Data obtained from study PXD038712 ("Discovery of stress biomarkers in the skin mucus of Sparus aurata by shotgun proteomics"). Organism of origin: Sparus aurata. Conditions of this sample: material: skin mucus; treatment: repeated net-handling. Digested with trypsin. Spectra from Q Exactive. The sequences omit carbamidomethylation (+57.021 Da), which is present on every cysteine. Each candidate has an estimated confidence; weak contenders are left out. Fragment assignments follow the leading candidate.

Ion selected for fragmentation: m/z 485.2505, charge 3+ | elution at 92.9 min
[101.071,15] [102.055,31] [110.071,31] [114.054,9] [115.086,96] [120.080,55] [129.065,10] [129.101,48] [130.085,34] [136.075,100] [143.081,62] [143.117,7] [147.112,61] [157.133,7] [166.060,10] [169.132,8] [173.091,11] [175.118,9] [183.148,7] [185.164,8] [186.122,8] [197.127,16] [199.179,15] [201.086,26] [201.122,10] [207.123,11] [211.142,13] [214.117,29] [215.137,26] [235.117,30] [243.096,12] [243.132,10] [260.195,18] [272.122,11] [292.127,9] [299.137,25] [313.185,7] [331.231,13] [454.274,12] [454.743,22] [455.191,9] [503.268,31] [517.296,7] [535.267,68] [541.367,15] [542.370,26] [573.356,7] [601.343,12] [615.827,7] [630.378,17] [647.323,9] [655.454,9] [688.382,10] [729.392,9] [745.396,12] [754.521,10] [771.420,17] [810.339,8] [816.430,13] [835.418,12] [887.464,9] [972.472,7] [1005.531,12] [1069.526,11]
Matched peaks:
y1 +K	147.11
y2 +L	260.20
y3 +A	331.23
y5 +IE	573.36
y6 +D	688.38
y7 +M(ox)	835.42
y8 +H	972.47
y9 +P	1069.53
y9^2+	535.27
b2 +AA	143.08
b3 +E	272.12
y1-18	129.10
y1-17	130.09
y7-64	771.42
y9-64	1005.53
y9-64^2+	503.27
y11-18^2+	647.32
a2	115.09
imm. E	102.06
imm. H	110.07
Candidate sequences:
#1 AAELPHM(ox)DIEALK, 0.99
Elemental formula: C63H104N16O21S
Theoretical neutral mass: 1452.7283 Da
Precursor mass error: +1.0 ppm
Backbone bonds with an ion: 10 of 12
Neutral mass: 1452.730 Da
Apparently also in the isolation window: YYQLASGAFGHIK [z=3] - y4 454.27, b3 455.19, y5 601.34, y8 816.43, y9 887.46